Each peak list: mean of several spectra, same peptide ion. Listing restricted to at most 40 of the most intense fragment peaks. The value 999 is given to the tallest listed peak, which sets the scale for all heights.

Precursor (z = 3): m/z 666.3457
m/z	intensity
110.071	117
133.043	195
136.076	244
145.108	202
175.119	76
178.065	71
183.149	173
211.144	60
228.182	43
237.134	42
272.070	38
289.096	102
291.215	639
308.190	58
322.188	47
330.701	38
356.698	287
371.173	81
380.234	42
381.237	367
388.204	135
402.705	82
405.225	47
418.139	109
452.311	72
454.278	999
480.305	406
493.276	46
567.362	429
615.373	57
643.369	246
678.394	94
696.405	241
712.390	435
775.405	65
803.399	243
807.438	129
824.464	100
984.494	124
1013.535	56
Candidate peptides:
#1 [+144.1021]-VHVYC[+57.0215]PLC[+57.0215]QEIYK[+144.1021] [0.99]
PTMs: an iTRAQ 4-plex tag on the N-terminus, carbamidomethylation on C5, carbamidomethylation on C8 and an iTRAQ 4-plex tag on K13
Elemental formula: C85[13C]6H141N21[15N]2O23S2
Residues whose order the peaks leave open: V1-H2, P6-L7
Fragment assignments:
* 291.22 = y1
* 454.28 = y2
* 567.36 = y3
* 696.41 = y4
* 824.46 = y5
* 984.49 = y6
* 381.24 = b2
* 480.31 = b3
* 643.37 = b4
* 322.19 = b4²⁺
* 803.40 = b5
* 1013.54 = b7
* 678.39 = y4-H2O
* 807.44 = y5-NH3
* 452.31 = a3
* 615.37 = a4
* 775.41 = a5
* 183.15 = PL-CO internal
* 211.14 = PL internal
* 237.13 = HV internal
* 289.10 = C[+57.0215]Q internal
* 371.17 = C[+57.0215]PL internal
* 418.14 = C[+57.0215]QE internal
* 110.07 = H immonium
* 133.04 = C(cam) immonium
* 136.08 = Y immonium
* 145.11 = whole tag

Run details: Taxonomy: Plasmodium falciparum. Fragment ions were generated by HCD.